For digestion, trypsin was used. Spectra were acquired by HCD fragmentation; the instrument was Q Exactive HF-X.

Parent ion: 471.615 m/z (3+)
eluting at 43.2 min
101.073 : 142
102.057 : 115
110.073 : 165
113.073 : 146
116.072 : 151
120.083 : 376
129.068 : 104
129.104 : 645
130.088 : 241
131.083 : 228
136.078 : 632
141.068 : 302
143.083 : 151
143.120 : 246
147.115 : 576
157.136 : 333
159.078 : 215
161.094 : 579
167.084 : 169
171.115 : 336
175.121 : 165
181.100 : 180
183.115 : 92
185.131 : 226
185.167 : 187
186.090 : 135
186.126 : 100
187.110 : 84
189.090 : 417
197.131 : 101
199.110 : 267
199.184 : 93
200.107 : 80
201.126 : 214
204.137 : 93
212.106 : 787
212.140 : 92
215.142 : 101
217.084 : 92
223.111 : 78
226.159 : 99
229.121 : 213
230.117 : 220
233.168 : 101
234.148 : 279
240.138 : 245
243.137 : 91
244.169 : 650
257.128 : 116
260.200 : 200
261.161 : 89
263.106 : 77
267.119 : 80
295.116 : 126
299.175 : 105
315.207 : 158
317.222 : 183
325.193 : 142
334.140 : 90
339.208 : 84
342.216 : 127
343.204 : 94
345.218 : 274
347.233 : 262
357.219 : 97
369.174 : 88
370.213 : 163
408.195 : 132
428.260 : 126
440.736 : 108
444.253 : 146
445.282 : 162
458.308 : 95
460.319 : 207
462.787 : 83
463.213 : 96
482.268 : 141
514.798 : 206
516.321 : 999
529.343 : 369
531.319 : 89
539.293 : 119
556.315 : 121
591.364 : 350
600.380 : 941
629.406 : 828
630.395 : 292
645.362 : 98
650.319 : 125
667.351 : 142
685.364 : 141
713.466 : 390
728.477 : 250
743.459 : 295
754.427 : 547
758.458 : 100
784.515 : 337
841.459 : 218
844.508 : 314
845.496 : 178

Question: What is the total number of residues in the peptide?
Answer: It has 13 residues.

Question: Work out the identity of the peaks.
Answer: 147.115 y(1), 260.200 y(2), 317.222 y(3), 445.282 y(4), 516.321 y(5), 629.406 y(6), 315.207 y(6)^2, 728.477 y(7), 685.364 b(6), 129.104 y(1)-H2O, 130.088 y(1)-NH3, 428.260 y(4)-NH3, 240.138 b(2)-H2O, 482.268 b(4)-H2O, 539.293 b(5)-H2O, 667.351 b(6)-H2O, 102.057 a(1), 257.128 AQG internal, 299.175 LGQ internal, 370.213 IAQG internal, 101.073 immonium Q

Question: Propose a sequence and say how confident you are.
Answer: EKELGQVIAQGIK
Est. probability: 0.99
Probably mixed in: GTALAALTPK, 2+, precursor 471.79. Ions: 159.078 b(2), 230.117 b(3), 244.169 y(2), 343.204 b(4), 345.218 y(3), 529.343 y(5), 600.380 y(6), 713.466 y(7)